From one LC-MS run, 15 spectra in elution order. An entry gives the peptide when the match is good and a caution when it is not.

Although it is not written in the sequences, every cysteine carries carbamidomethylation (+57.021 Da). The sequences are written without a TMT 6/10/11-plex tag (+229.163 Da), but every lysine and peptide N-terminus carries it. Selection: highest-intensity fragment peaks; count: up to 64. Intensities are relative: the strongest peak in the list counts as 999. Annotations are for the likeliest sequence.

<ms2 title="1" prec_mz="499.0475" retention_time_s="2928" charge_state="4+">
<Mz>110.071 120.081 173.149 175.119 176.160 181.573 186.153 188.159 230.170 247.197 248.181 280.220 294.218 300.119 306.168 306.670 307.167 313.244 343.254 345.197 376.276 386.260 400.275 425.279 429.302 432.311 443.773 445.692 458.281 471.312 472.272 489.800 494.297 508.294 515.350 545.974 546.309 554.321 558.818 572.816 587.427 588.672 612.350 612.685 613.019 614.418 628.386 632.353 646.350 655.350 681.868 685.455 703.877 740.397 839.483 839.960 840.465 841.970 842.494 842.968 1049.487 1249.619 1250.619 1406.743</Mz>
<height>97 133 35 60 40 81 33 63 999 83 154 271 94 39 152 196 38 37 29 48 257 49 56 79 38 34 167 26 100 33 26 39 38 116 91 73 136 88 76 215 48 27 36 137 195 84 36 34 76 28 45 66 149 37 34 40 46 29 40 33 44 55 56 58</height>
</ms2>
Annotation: 376.276 y1 +K | 425.279 y5^2+ | 489.800 y6^2+ +E | 554.321 y7^2+ +E | 655.350 y9^2+ +SD | 1406.743 y10 +P | 703.877 y10^2+ | 587.427 b1 +K | 294.218 b1^2+ | 386.260 b3^2+ +PS | 443.773 b4^2+ +D | 508.294 b5^2+ +E | 572.816 b6^2+ +E | 646.350 b7^2+ +F | 681.868 b8^2+ +A | 515.350 y2-NH3 | 614.418 y3-NH3 | 685.455 y4-NH3 | 300.119 int(PSD) | 120.081 imm F | 230.170 intact tag
Peptide: KPSDEEFAVRK, 0.99
Modifications: only the fixed ones
Error: -0.2 ppm
Bonds covered: 9 of 10
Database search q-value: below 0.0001
Protein: Rho guanine nucleotide exchange factor 7 (Arhgef7, Q9ES28)
Protein positions: 671-681

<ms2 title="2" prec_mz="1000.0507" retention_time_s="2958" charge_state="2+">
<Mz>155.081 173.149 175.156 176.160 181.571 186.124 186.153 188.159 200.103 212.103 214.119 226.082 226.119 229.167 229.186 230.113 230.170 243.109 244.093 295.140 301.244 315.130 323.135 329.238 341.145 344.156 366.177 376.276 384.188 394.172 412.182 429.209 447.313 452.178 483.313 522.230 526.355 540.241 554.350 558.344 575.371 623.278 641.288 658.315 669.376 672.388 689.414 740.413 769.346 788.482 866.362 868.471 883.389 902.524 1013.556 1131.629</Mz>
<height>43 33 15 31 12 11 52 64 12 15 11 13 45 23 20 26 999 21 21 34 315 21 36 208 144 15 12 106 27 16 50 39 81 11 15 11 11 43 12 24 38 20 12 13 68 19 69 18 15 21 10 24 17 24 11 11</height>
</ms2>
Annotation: 376.276 y1 +K | 447.313 y2 +A | 575.371 y3 +Q | 689.414 y4 +N | 788.482 y5 +V | 902.524 y6 +N | 1131.629 y8 +TQ | 329.238 b1 +V | 483.313 b3 +PG | 554.350 b4 +A | 669.376 b5 +D | 740.413 b6 +A | 868.471 b7 +Q | 558.344 y3-NH3 | 672.388 y4-NH3 | 1013.556 y7-NH3 | 301.244 a1 | 526.355 a4 | 226.119 int(PGA) | 244.093 int(GAD) | 315.130 int(DAQ) | 341.145 int(PGAD) | 344.156 int(TQN) | 412.182 int(PGADA) | 429.209 int(AQTQ) | 540.241 int(PGADAQ) | 230.170 intact tag
Peptide: VPGADAQTQNVNQAK, 0.99
Modifications: only the fixed ones
Error: -1.6 ppm
Bonds covered: 12 of 14
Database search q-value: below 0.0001
Protein: Melanoma-associated antigen D1 (Maged1, Q9QYH6)
Protein positions: 189-203

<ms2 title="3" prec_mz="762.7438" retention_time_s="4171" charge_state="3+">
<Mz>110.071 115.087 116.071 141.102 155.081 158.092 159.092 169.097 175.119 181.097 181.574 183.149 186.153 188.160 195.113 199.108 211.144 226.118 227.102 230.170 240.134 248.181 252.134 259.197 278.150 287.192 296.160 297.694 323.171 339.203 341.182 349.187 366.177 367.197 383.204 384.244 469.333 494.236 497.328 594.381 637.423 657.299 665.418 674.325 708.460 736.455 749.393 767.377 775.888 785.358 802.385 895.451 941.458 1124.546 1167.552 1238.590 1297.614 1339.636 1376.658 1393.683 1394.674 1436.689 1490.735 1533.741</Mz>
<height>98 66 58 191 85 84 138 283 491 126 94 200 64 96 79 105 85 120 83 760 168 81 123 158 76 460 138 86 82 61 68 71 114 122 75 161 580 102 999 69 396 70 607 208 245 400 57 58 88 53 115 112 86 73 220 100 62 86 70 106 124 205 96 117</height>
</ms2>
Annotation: 175.119 y1 +R | 674.325 y5 | 802.385 y6 +Q | 775.888 y13^2+ | 895.451 y16^2+ +PAA | 287.192 b1 +G | 384.244 b2 +P | 497.328 b3 +L | 594.381 b4 +P | 665.418 b5 +A | 736.455 b6 +A | 158.092 y1-NH3 | 657.299 y5-NH3 | 785.358 y6-NH3 | 941.458 y7-NH3 | 1167.552 y9-NH3 | 1238.590 y10-NH3 | 1339.636 y11-NH3 | 1436.689 y12-NH3 | 1533.741 y13-NH3 | 767.377 y13-NH3^2+ | 259.197 a1 | 469.333 a3 | 637.423 a5 | 708.460 a6 | 141.102 int(PA-CO) | 169.097 int(PA) | 181.097 int(PT-H2O) | 183.149 int(PL-CO) | 195.113 int(PP) | 199.108 int(PT) | 211.144 int(PL) | 226.118 int(QP) | 227.102 int(PE) | 240.134 int(PAA) | 278.150 int(PPT-H2O) | 296.160 int(PPT) | 367.197 int(APPT) | 383.204 int(PER) | 159.092 imm W | 230.170 intact tag
Peptide: GPLPAAPPTAPERQPSWER, 0.99
Modifications: only the fixed ones
Error: -1.0 ppm
Bonds covered: 9 of 18
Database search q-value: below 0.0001
Protein: Reticulon-4 (Rtn4, Q99P72)
Protein positions: 90-108

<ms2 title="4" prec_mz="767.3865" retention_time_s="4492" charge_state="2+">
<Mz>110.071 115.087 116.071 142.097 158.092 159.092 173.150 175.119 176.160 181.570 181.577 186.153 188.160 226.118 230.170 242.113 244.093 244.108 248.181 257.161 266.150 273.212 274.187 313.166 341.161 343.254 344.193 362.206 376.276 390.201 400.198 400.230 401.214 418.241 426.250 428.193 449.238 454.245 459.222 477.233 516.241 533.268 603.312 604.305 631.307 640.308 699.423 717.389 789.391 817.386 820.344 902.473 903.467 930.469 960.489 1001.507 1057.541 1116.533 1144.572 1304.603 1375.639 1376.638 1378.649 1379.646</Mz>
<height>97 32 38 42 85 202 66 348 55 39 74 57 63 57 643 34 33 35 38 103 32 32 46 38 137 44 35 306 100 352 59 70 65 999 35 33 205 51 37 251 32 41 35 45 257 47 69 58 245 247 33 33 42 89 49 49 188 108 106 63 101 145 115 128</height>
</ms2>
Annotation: 175.119 y1 +R | 274.187 y2 +V | 418.241 y4 +GS | 533.268 y5 +D | 604.305 y6 +A | 717.389 y7 +L | 903.467 y8 +W | 960.489 y9 +G | 1057.541 y10 +P | 1144.572 y11 +S | 390.201 b1 +C | 477.233 b2 +S | 631.307 b4 +PG | 817.386 b5 +W | 930.469 b6 +L | 1001.507 b7 +A | 1116.533 b8 +D | 158.092 y1-NH3 | 257.161 y2-NH3 | 344.193 y3-NH3 | 400.230 y4-H2O | 401.214 y4-NH3 | 516.241 y5-NH3 | 459.222 b2-H2O | 362.206 a1 | 449.238 a2 | 603.312 a4 | 789.391 a5 | 902.473 a6 | 242.113 int(SPG) | 244.093 int(ADG) | 244.108 int(GW) | 341.161 int(PGW) | 428.193 int(SPGW) | 454.245 int(PGWL) | 640.308 int(PGWLAD) | 159.092 imm W | 230.170 intact tag
Peptide: CSPGWLADGSVR, 0.99
Modifications: only the fixed ones
Error: -1.6 ppm
Bonds covered: 10 of 11
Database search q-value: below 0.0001
Protein: Brevican core protein (Bcan, Q61361)
Protein positions: 300-311

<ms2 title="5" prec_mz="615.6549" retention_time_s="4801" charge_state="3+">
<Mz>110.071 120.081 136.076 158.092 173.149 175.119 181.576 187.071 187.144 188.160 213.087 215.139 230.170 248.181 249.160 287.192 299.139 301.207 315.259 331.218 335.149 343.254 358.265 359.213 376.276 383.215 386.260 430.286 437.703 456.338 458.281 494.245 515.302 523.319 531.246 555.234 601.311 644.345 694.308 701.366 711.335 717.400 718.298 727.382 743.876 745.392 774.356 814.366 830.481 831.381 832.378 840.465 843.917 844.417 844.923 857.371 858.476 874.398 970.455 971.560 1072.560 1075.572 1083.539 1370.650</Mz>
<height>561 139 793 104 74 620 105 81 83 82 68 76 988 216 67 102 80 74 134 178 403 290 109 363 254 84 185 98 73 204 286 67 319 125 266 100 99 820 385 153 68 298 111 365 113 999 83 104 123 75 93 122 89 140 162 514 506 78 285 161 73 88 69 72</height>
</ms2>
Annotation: 175.119 y1 +R | 331.218 y2 +R | 711.335 y5 +YGC | 874.398 y6 +Y | 437.703 y6^2+ | 494.245 y7^2+ +L | 601.311 y9^2+ +TL | 743.876 y12^2+ +VGE | 359.213 b1 +E | 458.281 b2 +V | 515.302 b3 +G | 644.345 b4 +E | 745.392 b5 +T | 858.476 b6 +L | 971.560 b7 +L | 158.092 y1-NH3 | 531.246 y4-NH3 | 694.308 y5-NH3 | 857.371 y6-NH3 | 970.455 y7-NH3 | 1083.539 y8-NH3 | 1370.650 y11-NH3 | 727.382 b5-H2O | 840.465 b6-H2O | 430.286 a2 | 717.400 a5 | 830.481 a6 | 187.071 int(GE) | 187.144 int(TL-CO) | 215.139 int(TL) | 136.076 imm Y | 230.170 intact tag
Peptide: EVGETLLYYGCRR, 0.99
Modifications: only the fixed ones
Error: -1.3 ppm
Bonds covered: 10 of 12
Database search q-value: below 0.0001
Protein: NADPH--cytochrome P450 reductase (Por, P37040)
Protein positions: 556-568

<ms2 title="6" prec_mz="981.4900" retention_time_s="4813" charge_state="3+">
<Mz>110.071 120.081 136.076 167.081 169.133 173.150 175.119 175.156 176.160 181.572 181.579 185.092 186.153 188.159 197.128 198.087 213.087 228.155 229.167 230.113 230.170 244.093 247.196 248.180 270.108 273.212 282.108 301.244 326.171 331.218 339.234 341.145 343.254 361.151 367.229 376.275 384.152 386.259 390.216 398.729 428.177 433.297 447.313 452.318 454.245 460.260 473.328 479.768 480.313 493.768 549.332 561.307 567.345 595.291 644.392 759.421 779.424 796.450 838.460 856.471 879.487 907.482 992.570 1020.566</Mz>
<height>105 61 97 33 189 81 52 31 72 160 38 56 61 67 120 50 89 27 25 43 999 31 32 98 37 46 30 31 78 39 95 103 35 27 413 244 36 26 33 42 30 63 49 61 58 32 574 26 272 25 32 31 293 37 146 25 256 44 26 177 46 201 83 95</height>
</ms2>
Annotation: 376.275 y1 +K | 473.328 y2 +P | 644.392 y4 +GN | 759.421 y5 +D | 856.471 y6 +P | 367.229 b1 +H | 480.313 b2 +I | 567.345 b3 +S | 779.424 b5 +PD | 390.216 b5^2+ | 907.482 b6 +Q | 454.245 b6^2+ | 1020.566 b7 +L | 838.460 y6-H2O | 549.332 b3-H2O | 339.234 a1 | 452.318 a2 | 879.487 a6 | 992.570 a7 | 167.081 int(SP-H2O) | 169.133 int(PV-CO) | 185.092 int(SP) | 197.128 int(PV) | 213.087 int(PD) | 244.093 int(DQ) | 270.108 int(PDG) | 326.171 int(PVE) | 341.145 int(PDQ) | 384.152 int(PDGN) | 428.177 int(SPDQ) | 110.071 imm H | 136.076 imm Y | 230.170 intact tag
Peptide: HISPDQLPVEYGGTM[+15.9949]TDPDGNPK, 0.99
Modifications: oxidation on M15
Error: -1.8 ppm
Bonds covered: 11 of 22
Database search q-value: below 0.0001
Protein: SEC14-like protein 2 (Sec14l2, Q99J08)
Protein positions: 231-253

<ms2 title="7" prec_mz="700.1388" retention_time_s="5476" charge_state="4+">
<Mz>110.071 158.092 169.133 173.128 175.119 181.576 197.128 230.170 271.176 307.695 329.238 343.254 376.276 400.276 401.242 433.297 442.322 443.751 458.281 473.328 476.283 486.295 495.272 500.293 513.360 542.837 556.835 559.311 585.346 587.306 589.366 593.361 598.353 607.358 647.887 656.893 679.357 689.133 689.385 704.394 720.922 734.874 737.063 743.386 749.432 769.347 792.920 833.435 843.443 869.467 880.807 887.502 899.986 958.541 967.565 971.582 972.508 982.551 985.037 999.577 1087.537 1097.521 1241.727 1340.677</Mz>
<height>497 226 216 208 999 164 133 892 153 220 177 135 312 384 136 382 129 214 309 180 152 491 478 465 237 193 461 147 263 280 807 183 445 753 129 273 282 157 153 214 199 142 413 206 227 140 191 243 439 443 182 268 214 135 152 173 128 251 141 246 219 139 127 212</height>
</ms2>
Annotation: 175.119 y1 +R | 476.283 y4 +STL | 589.366 y5 +L | 704.394 y6 +D | 833.435 y7 +E | 495.272 y8^2+ +R | 679.357 y12^2+ | 743.386 y13^2+ +Q | 792.920 y14^2+ +V | 843.443 y15^2+ +T | 899.986 y16^2+ +I | 985.037 y18^2+ +GL | 343.254 b1 +L | 458.281 b2 +D | 307.695 b3^2+ +R | 443.751 b6^2+ +NTG | 999.577 b7 +L | 500.293 b7^2+ | 556.835 b8^2+ +I | 607.358 b9^2+ +T | 656.893 b10^2+ +V | 720.922 b11^2+ +Q | 749.432 b12^2+ +G | 737.063 b18^3+ | 158.092 y1-NH3 | 271.176 y2-NH3 | 972.508 y8-NH3 | 1087.537 y9-NH3 | 1340.677 y12-NH3 | 734.874 y13-NH3^2+ | 869.467 b6-NH3 | 982.551 b7-NH3 | 598.353 b9-H2O^2+ | 647.887 b10-H2O^2+ | 971.582 a7 | 169.133 int(PV-CO) | 197.128 int(PV) | 230.170 intact tag
Peptide: LDRNTGLITVQGPVDREDLSTLR, 0.99
Modifications: only the fixed ones
Error: -1.3 ppm
Bonds covered: 17 of 22
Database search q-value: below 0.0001
Protein: Protocadherin 1 (Pcdh1, F7BJK1)
Protein positions: 171-193

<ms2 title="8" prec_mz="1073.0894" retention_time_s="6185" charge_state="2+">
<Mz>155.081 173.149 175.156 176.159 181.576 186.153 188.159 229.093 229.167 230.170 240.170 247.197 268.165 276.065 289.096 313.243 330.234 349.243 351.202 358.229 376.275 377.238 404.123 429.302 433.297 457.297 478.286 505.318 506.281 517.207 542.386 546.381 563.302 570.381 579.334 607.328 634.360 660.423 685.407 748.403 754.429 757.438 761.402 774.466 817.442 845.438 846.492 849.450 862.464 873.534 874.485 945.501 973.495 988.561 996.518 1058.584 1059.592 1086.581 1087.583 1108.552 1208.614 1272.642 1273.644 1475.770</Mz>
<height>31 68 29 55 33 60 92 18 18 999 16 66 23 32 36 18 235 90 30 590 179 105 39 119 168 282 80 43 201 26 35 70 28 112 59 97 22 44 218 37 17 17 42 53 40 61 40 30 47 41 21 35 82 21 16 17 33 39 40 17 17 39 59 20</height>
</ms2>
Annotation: 376.275 y1 +K | 433.297 y2 +G | 546.381 y3 +L | 660.423 y4 +N | 774.466 y5 +N | 873.534 y6 +V | 988.561 y7 +D | 1059.592 y8 +A | 358.229 b1 +Q | 457.297 b2 +V | 570.381 b3 +I | 685.407 b4 +D | 845.438 b5 +C | 973.495 b6 +Q | 1086.581 b7 +L | 1272.642 b9 +AD | 757.438 y5-NH3 | 330.234 a1 | 429.302 a2 | 542.386 a3 | 817.442 a5 | 945.501 a6 | 1058.584 a7 | 229.093 int(NN) | 276.065 int(DC) | 289.096 int(CQ) | 404.123 int(DCQ) | 517.207 int(IDCQ) | 230.170 intact tag | 1087.583 b7 iso1 | 1273.644 b9 iso1
Peptide: QVIDCQLADVNNLGK, 0.99
Modifications: only the fixed ones
Error: -1.1 ppm
Bonds covered: 14 of 14
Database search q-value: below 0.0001
Protein: Cytosol aminopeptidase (Lap3, Q9CPY7)
Protein positions: 441-455
Likely also present: FETPGIM[+15.9949]QFTNEEK/2 at m/z 1073.05, with 505.318 y2 | 506.281 b2 | 607.328 b3 | 634.360 y3 | 748.403 y4 | 761.402 b5 | 849.450 y5 | 874.485 b6 | 996.518 y6

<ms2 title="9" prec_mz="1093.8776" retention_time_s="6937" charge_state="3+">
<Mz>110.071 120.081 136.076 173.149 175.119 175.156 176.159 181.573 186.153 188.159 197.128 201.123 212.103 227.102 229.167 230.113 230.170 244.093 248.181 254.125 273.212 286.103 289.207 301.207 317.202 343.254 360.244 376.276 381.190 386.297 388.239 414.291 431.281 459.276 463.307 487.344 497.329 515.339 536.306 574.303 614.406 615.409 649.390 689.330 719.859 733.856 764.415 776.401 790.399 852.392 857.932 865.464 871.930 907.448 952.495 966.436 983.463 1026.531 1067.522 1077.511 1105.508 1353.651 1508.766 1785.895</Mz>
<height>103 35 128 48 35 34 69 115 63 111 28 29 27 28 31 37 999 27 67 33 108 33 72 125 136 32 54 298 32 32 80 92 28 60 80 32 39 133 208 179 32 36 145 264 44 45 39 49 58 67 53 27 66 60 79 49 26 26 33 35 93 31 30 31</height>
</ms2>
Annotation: 376.276 y1 +K | 536.306 y2 +C | 649.390 y3 +I | 764.415 y4 +D | 865.464 y5 +T | 952.495 y6 +S | 1067.522 y7 +D | 1353.651 y10 +GTQ | 317.202 b1 +S | 388.239 b2 +A | 459.276 b3 +A | 574.303 b4 +D | 689.330 b5 +D | 852.392 b6 +Y | 966.436 b7 +N | 733.856 b12^2+ | 790.399 b13^2+ +L | 871.930 b14^2+ +Y | 907.448 b15^2+ +A | 1105.508 b8-NH3 | 289.207 a1 | 360.244 a2 | 431.281 a3 | 201.123 int(SL) | 212.103 int(TQ-H2O) | 230.113 int(TQ) | 244.093 int(QD) | 136.076 imm Y | 230.170 intact tag
Peptide: SAADDYNRIGSSLYALGTQDSTDICK, 0.99
Modifications: only the fixed ones
Error: -0.6 ppm
Bonds covered: 19 of 25
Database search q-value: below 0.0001
Protein: Sorting nexin-6 (Snx6, Q6P8X1)
Protein positions: 240-265

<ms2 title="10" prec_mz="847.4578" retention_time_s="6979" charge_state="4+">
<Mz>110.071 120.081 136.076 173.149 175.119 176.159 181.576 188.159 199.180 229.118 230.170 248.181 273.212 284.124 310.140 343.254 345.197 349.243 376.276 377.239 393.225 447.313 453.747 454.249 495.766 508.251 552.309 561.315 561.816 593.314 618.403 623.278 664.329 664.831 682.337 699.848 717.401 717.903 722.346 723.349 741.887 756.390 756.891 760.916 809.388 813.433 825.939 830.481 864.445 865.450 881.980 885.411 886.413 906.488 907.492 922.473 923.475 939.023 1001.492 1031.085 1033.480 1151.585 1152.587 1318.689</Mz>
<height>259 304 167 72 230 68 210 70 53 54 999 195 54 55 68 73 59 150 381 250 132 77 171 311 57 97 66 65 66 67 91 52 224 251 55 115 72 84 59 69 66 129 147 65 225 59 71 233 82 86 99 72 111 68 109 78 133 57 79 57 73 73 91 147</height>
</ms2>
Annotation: 376.276 y1 +K | 447.313 y2 +A | 717.401 y10^2+ | 760.916 y11^2+ +S | 881.980 y13^2+ +LE | 343.254 b1 +L | 664.329 b9^2+ | 699.848 b10^2+ +A | 756.390 b11^2+ +L | 1001.492 b6-NH3 | 120.081 imm F | 230.170 intact tag | 664.831 b9^2+ iso1 | 717.903 y10^2+ iso1 | 756.891 b11^2+ iso1
Peptide: LCERETPPDALILESPFTNIREEAK, 0.90
Modifications: only the fixed ones
Error: +1.9 ppm
Bonds covered: 9 of 24
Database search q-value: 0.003
Protein: Lysophosphatidylserine lipase ABHD12 (Abhd12, Q99LR1)
Protein positions: 259-283
Likely also present: REYLDLTASNNFYVDDFAR/3 at m/z 846.75, with 175.119 y1 | 393.225 y3 | 508.251 y4 | 623.278 y5 | 722.346 y6 | 885.411 y7 | 906.488 b5

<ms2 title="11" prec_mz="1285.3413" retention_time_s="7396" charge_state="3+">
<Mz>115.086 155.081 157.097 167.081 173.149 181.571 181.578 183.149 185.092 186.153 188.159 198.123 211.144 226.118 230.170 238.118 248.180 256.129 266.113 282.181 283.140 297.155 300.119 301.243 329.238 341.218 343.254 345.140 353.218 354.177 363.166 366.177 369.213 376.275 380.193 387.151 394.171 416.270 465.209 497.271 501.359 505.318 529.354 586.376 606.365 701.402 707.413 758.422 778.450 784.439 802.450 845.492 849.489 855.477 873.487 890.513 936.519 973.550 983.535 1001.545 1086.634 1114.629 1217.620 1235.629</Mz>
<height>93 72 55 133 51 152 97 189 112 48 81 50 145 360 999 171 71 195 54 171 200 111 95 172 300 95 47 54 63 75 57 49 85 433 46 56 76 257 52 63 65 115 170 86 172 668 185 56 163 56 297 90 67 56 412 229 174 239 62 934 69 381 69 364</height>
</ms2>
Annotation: 376.275 y1 +K | 505.318 y2 +E | 606.365 y3 +T | 707.413 y4 +T | 778.450 y5 +A | 849.489 y6 +A | 936.519 y7 +S | 1235.629 y10 +PSD | 329.238 b1 +V | 416.270 b2 +S | 529.354 b3 +L | 586.376 b4 +G | 701.402 b5 +D | 802.450 b6 +T | 873.487 b7 +A | 1001.545 b8 +Q | 1114.629 b9 +I | 1217.620 y10-H2O | 784.439 b6-H2O | 855.477 b7-H2O | 983.535 b8-H2O | 301.243 a1 | 501.359 a3 | 845.492 a7 | 973.550 a8 | 1086.634 a9 | 155.081 int(GP) | 157.097 int(PS-CO) | 167.081 int(PS-H2O) | 183.149 int(IP-CO) | 185.092 int(PS) | 198.123 int(PQ-CO) | 211.144 int(IP) | 226.118 int(PQ) | 238.118 int(PSA-H2O) | 256.129 int(PSA) | 282.181 int(PLA) | 283.140 int(QGP) | 297.155 int(PQA) | 300.119 int(SDP) | 345.140 int(GDTA) | 353.218 int(PLAA) | 354.177 int(GPQA) | 369.213 int(IPSA) | 387.151 int(SDPS) | 497.271 int(PSALQ) | 230.170 intact tag
Peptide: VSLGDTAQIPSALQGPQATPLAASDPSDSAATTEK, 0.99
Modifications: only the fixed ones
Error: +0.6 ppm
Bonds covered: 17 of 34
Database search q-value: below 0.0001
Protein: Partner of Y14 and mago (Pym1, Q8CHP5)
Protein positions: 115-149

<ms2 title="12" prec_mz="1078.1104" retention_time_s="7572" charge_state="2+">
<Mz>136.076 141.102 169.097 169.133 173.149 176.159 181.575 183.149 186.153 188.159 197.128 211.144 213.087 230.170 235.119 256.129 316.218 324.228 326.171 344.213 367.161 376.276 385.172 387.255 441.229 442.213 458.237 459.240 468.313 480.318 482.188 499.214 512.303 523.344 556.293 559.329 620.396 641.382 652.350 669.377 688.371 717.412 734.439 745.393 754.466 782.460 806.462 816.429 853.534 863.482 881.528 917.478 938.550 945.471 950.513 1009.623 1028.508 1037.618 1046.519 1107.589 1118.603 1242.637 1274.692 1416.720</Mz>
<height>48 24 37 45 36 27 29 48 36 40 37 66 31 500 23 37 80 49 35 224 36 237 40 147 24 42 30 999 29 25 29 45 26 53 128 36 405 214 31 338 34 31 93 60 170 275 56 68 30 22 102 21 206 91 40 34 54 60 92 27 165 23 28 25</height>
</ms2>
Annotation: 376.276 y1 +K | 523.344 y2 +F | 620.396 y3 +P | 734.439 y4 +N | 863.482 y5 +E | 950.513 y6 +S | 1118.603 y8 +PA | 1274.692 y10 +GV | 344.213 b1 +N | 459.240 b2 +D | 556.293 b3 +P | 669.377 b4 +L | 782.460 b5 +L | 881.528 b6 +V | 938.550 b7 +G | 1037.618 b8 +V | 717.412 y4-NH3 | 441.229 b2-H2O | 442.213 b2-NH3 | 652.350 b4-NH3 | 316.218 a1 | 641.382 a4 | 754.466 a5 | 853.534 a6 | 1009.623 a8 | 141.102 int(PA-CO) | 169.097 int(PA) | 169.133 int(VP-CO) | 183.149 int(PL-CO) | 197.128 int(VP) | 211.144 int(PL) | 213.087 int(DP) | 256.129 int(PAS) | 324.228 int(PLL) | 326.171 int(DPL) | 385.172 int(PASE) | 480.318 int(PLLVG) | 499.214 int(PASEN) | 230.170 intact tag
Peptide: NDPLLVGVPASENPFK, 0.99
Modifications: only the fixed ones
Error: -1.3 ppm
Bonds covered: 14 of 15
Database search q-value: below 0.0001
Protein: Guanine nucleotide-binding protein G(I)/G(S)/G(O) subunit gamma-7 (Gng7, Q61016)
Protein positions: 45-60

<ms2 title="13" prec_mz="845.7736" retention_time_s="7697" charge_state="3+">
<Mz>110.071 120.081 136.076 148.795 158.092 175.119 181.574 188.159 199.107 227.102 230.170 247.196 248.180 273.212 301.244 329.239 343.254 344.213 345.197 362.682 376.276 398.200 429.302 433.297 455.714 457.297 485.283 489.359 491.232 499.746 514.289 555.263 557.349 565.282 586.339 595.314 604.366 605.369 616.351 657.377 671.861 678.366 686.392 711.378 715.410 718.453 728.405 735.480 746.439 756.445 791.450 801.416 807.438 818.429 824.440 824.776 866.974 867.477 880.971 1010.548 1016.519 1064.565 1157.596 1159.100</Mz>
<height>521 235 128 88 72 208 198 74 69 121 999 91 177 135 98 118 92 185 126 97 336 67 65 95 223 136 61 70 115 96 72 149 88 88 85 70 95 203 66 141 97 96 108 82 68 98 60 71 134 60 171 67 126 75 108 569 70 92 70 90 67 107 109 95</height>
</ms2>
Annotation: 175.119 y1 +R | 345.197 b1 +D | 586.339 b4 +AGL | 657.377 b5 +A | 756.445 b6 +V | 514.289 b8^2+ +RD | 671.861 b11^2+ +VSE | 728.405 b12^2+ +L | 807.438 b14^2+ +TG | 880.971 b15^2+ +F | 158.092 y1-NH3 | 485.283 y5-CH4SO | 711.378 y7-CH4SO | 1016.519 y10-CH4SO | 1010.548 b8-NH3 | 824.440 p-CH4SO^3+ | 120.081 imm F | 230.170 intact tag
Peptide: DAGLAVRDVSELTGFPEM[+15.9949]LGGR, 0.90
Modifications: oxidation on M18
Error: -0.5 ppm
Bonds covered: 10 of 21
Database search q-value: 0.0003
Protein: Bifunctional purine biosynthesis protein ATIC (Atic, Q9CWJ9)
Protein positions: 43-64

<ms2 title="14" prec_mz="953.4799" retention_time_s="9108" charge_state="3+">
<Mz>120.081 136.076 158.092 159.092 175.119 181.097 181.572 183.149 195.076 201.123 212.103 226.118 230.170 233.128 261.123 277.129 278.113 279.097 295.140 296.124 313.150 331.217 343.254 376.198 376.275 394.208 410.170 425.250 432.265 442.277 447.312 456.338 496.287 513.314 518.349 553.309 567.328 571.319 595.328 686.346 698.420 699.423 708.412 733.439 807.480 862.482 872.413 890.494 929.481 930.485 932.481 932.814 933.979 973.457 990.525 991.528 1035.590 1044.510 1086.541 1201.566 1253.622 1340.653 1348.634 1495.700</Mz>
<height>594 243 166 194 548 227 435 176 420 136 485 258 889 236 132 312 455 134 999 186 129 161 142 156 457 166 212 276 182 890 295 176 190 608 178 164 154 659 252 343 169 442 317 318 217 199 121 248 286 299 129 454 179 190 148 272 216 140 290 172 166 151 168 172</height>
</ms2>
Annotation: 175.119 y1 +R | 513.314 y4 +PQI | 331.217 b1 +T | 432.265 b2 +T | 595.328 b3 +Y | 708.412 b4 +L | 807.480 b5 +V | 1035.590 b7 +LD | 158.092 y1-NH3 | 496.287 y4-NH3 | 929.481 y8-CH4SO | 1044.510 y9-CH4SO | 567.328 a3 | 120.081 imm F | 136.076 imm Y | 230.170 intact tag | 930.485 y8-CH4SO iso1
Peptide: TTYLVLDEADRMLDM[+15.9949]GFEPQIR, 0.65; TTYLVLDEADRM[+15.9949]LDMGFEPQIR, 0.25
Protein: Probable ATP-dependent RNA helicase DDX5 (Ddx5, Q61656)
Protein positions: 242-263

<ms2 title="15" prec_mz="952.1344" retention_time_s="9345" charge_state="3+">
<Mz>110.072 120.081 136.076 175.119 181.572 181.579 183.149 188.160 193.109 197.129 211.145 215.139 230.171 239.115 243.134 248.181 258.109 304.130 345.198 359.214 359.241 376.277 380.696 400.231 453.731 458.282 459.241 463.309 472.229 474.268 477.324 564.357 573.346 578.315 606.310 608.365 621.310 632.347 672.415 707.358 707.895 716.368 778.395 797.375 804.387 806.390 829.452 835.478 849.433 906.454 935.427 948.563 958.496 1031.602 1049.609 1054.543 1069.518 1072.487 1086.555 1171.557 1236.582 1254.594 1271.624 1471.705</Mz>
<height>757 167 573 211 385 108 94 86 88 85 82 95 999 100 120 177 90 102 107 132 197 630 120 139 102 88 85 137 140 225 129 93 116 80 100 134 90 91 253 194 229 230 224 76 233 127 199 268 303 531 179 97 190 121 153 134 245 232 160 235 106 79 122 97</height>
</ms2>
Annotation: 175.119 y1 +R | 359.241 y3 +LA | 474.268 y4 +D | 804.387 y7 +SQD | 935.427 y8 +M | 1072.487 y9 +H | 1171.557 y10 +V | 345.198 b1 +D | 459.241 b2 +N | 606.310 b3 +F | 707.358 b4 +T | 778.395 b5 +A | 849.433 b6 +A | 906.454 b7 +G | 1069.518 b8 +Y | 1271.624 b10 +TT | 1254.594 b10-NH3 | 578.315 a3 | 197.129 int(TL-H2O) | 215.139 int(TL) | 243.134 int(LE) | 110.072 imm H | 120.081 imm F | 136.076 imm Y | 230.171 intact tag
Peptide: DNFTAAGYTTLEAVVHMSQDDLAR, 0.99
Modifications: only the fixed ones
Error: +0.3 ppm
Bonds covered: 16 of 23
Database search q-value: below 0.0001

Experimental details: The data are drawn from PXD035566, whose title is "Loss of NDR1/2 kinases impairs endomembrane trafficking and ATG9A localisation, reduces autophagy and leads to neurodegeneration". The sample was taken from Mus musculus. Proteins were subjected to digestion with trypsin. These are HCD spectra acquired on Orbitrap Eclipse.